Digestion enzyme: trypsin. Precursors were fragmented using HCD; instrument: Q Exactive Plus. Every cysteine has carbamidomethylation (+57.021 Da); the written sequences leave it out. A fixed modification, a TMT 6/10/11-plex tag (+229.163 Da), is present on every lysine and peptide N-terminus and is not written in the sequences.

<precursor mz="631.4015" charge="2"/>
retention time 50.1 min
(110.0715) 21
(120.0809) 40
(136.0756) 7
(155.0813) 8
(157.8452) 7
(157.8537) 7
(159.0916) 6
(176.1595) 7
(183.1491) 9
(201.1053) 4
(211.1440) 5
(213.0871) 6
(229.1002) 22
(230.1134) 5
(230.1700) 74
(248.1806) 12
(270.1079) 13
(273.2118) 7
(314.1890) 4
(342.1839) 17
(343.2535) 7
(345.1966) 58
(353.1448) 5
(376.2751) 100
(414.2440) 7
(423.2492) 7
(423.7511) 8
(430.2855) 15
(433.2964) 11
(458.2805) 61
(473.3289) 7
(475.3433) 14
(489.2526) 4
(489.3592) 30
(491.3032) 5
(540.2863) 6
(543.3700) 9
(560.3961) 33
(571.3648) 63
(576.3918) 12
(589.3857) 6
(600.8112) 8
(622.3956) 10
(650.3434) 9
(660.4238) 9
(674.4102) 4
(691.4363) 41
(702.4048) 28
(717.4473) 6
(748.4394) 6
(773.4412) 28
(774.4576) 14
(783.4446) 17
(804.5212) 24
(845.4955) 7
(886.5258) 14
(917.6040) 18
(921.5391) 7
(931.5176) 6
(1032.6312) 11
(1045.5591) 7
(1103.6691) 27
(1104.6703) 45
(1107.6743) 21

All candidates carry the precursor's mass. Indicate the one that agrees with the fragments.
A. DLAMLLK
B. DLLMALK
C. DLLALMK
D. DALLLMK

(B)
Counting the matched b and y ions gives 8 for A, 12 for B, 8 for C and 4 for D.

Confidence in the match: near certain
Annotated peaks:
cleaved tag	230.1700
b1	345.1966
y1	376.2751
a2	430.2855
b2	458.2805
y2	489.3592
a3	543.3700
y3	560.3961
b3	571.3648
precursor-H2O 2+	622.3956
y4-NH3	674.4102
y4	691.4363
b4	702.4048
b5	773.4412
y5	804.5212
b6	886.5258
y6	917.6040
Likely interfering peptide: LDLPDFNPGDTVK [z=3] - y2 475.3433, y3 576.3918, y5 748.4394, b5 783.4446, y6 845.4955